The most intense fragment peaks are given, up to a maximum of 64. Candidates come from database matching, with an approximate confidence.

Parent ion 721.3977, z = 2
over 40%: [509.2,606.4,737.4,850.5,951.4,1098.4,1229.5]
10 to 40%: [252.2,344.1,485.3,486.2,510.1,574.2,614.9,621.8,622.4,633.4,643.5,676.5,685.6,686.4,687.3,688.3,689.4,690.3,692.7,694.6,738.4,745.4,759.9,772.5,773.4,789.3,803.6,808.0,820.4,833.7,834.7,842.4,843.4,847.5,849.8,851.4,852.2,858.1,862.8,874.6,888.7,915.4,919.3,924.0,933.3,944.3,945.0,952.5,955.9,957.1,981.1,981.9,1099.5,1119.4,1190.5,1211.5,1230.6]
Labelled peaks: 252.2 y2; 509.2 y5; 622.4 y6; 737.4 y7; 850.5 y8; 951.4 y9; 1098.4 y10; 1229.5 y11; 344.1 b3; 820.4 b7; 1119.4 b10; 1190.5 b11; 1211.5 y11-H2O; 574.2 b5-H2O; 687.3 b6-H2O; 915.4 b8-H2O; 510.1 y5 isotope; 688.3 b6-H2O isotope; 738.4 y7 isotope; 851.4 y8 isotope; 952.5 y9 isotope; 1099.5 y10 isotope; 1230.6 y11 isotope
Candidates, best first:
- IVMFTIDIGEAPK[Label:13C(6)15N(2)] | 99%
Formula: C60[13C]6H108N12[15N]2O19S; Monoisotopic mass: 1440.7778 Da; Precursor error: +2.1 ppm; Source protein: Transmembrane emp24 domain-containing protein 2 (TMED2, Q15363); Species: Homo sapiens; Observed mass: 1440.781 Da

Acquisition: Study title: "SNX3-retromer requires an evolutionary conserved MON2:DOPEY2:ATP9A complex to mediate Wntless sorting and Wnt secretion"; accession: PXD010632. This one is from Homo sapiens. Experimental condition: strain: RPE-1; material: cell lysate; extract: GFP nanotrap immunoprecipitation; silac channels: GFP (light), GFP-SNX3 (medium), GFP-SNX12 (heavy). Protein digestion was performed with trypsin. MS/MS on LTQ Orbitrap Velos, fragmentation by CID. The fragment scans are low resolution (about ±0.5 m/z).